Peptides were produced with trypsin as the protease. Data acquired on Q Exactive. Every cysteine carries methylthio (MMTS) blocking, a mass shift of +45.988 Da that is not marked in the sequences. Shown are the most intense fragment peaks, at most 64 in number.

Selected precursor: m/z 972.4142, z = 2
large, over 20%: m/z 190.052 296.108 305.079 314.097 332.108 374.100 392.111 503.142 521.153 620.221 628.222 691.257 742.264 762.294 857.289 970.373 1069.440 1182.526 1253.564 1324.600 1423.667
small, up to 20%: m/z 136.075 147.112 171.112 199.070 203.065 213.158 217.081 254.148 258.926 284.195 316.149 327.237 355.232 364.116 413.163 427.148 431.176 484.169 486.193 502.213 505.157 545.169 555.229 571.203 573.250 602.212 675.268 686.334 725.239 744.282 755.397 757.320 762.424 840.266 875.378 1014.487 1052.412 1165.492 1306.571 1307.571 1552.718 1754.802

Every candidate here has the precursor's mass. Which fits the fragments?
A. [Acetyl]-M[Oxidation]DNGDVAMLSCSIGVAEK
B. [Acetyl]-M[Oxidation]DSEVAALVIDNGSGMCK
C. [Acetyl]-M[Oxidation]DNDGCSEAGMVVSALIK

Candidate B.

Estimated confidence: 99%
Labelled peaks: {"147.112": "y1", "296.108": "y2", "427.148": "y3", "484.169": "y4", "571.203": "y5", "628.222": "y6", "742.264": "y7", "857.289": "y8", "970.373": "y9", "1069.440": "y10", "1182.526": "y11", "1253.564": "y12", "1324.600": "y13", "1423.667": "y14", "1552.718": "y15", "190.052": "b1", "305.079": "b2", "392.111": "b3", "521.153": "b4", "620.221": "b5", "691.257": "b6", "762.294": "b7", "875.378": "b8", "725.239": "y7-NH3", "840.266": "y8-NH3", "1052.412": "y10-NH3", "1165.492": "y11-NH3", "1307.571": "y13-NH3", "374.100": "b3-H2O", "503.142": "b4-H2O", "602.212": "b5-H2O", "744.282": "b7-H2O", "364.116": "a3", "171.112": "internal-VA", "199.070": "internal-SE-H2O", "203.065": "internal-DS", "213.158": "internal-LV", "217.081": "internal-SE", "284.195": "internal-ALV", "314.097": "internal-DSE-H2O", "316.149": "internal-SEV", "332.108": "internal-DSE", "355.232": "internal-VAAL", "431.176": "internal-DSEV"}